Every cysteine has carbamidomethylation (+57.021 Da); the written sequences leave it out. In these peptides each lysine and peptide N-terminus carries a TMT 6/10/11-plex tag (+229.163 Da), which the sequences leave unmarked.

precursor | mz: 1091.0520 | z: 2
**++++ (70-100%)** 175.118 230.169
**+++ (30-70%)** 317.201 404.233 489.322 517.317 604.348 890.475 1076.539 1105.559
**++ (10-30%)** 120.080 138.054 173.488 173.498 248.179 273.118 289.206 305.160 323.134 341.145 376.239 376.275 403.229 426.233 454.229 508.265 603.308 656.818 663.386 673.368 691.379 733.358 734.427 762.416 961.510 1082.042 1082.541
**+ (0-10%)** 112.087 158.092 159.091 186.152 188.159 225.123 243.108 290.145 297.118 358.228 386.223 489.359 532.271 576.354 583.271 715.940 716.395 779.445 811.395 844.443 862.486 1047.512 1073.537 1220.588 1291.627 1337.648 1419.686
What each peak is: 112.087 [immonium R-NH3]; 120.080 [immonium F]; 158.092 [y1-NH3]; 175.118 [y1]; 230.169 [cleaved tag]; 243.108 [internal NQ]; 273.118 [y2-NH3]; 289.206 [a1]; 290.145 [y2]; 317.201 [b1]; 376.239 [a2]; 386.223 [b2-H2O]; 403.229 [y3]; 404.233 [b2]; 489.322 [a3]; 517.317 [b3]; 532.271 [y4]; 576.354 [a4]; 603.308 [y5]; 604.348 [b4]; 663.386 [a5]; 673.368 [b5-H2O]; 691.379 [b5]; 716.395 [y6]; 734.427 [a6]; 762.416 [b6]; 844.443 [y7]; 862.486 [a7]; 890.475 [b7]; 961.510 [b8]; 1076.539 [b9]; 1082.042 [precursor-H2O^2]; 1082.541 [precursor-NH3^2]; 1105.559 [y9]; 1220.588 [y10]; 1291.627 [y11]; 1337.648 [b11]; 1419.686 [y12]
Best candidate: SSLSSAQADFNQLAELDR
How sure: very strong
Close rivals: -
Modified residues: only the fixed ones; Chemical formula: C89[13C]4H150N25[15N]O34; Monoisotopic mass: 2180.0912 Da; Precursor mass error: -0.8 ppm; From protein: Spectrin alpha chain, non-erythrocytic 1 (SPTAN1, A0A0B8RZ36); Taxon: Sus scrofa; Observed mass: 2180.089 Da

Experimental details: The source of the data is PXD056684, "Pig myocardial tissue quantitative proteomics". Source species: Sus scrofa domesticus. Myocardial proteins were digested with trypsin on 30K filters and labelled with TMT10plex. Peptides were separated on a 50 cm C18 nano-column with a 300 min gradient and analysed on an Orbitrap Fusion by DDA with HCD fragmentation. Recorded for this sample: strain: Large White; material: myocardial tissue. Peptides were generated by digestion with trypsin. Recorded with HCD fragmentation (instrument: Orbitrap Fusion).